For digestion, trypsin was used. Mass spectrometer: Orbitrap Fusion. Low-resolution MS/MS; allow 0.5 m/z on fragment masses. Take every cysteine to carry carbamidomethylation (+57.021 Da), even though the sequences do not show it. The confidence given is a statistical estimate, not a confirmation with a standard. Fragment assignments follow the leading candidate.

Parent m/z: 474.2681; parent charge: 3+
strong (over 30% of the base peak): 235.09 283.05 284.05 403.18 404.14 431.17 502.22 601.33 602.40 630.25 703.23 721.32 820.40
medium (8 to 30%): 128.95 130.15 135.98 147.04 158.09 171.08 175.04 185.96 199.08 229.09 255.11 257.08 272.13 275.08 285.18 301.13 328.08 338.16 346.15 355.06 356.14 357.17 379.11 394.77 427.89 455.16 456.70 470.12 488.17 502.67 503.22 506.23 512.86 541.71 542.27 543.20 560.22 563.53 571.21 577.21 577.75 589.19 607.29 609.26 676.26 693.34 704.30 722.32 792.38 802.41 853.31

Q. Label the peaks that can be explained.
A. 147.04 is y1 +K; 275.08 is y3 +GA; 346.15 is y4 +A; 403.18 is y5 +G; 502.22 is y6 +V; 601.33 is y7 +V; 301.13 is y7(2+); 235.09 is b2 +HP; 506.23 is b5 +TIG; 607.29 is b6 +T; 721.32 is b7 +N; 820.40 is b8 +V; 257.08 is y3-H2O; 431.17 is b4-H2O; 802.41 is b8-H2O; 722.32 is b7 M+1

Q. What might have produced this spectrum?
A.
- HPTIGTNVVVGAGAK (0.99)

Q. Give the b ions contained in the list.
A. b2, b5, b6, b7 and b8.

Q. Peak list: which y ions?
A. y1, y3, y4, y5, y6 and y7.

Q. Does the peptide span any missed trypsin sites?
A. None were missed.

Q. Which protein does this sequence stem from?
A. Serine acetyltransferase (Tery_4132, Q10X84), residues 187 to 201.